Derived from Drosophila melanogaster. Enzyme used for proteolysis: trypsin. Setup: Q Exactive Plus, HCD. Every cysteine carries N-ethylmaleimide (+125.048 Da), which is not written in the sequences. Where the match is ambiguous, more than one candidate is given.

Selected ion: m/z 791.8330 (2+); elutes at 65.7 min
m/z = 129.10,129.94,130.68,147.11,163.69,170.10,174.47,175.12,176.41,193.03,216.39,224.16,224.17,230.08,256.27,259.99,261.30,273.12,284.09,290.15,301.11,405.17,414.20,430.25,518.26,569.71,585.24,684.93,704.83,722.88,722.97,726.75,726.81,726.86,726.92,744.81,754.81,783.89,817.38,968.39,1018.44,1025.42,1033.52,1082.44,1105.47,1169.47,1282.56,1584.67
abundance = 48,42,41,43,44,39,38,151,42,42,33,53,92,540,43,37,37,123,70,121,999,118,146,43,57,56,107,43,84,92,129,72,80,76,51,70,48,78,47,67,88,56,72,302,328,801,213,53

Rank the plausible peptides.
NDAISGGSDM[Oxidation]TLDDR, 99%

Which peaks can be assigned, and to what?
175.12 is y1 | 230.08 is b2 | 273.12 is a3 | 284.09 is b3-NH3 | 290.15 is y2 | 301.11 is b3 | 405.17 is y3 | 414.20 is b4 | 518.26 is y4 | 585.24 is y11(2+) | 968.39 is y8 | 1018.44 is y10-CH4SO | 1025.42 is y9 | 1082.44 is y10 | 1105.47 is y11-CH4SO | 1169.47 is y11 | 1282.56 is y12

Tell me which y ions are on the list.
y1, y2, y3, y4, y8, y9, y10, y11 and y12.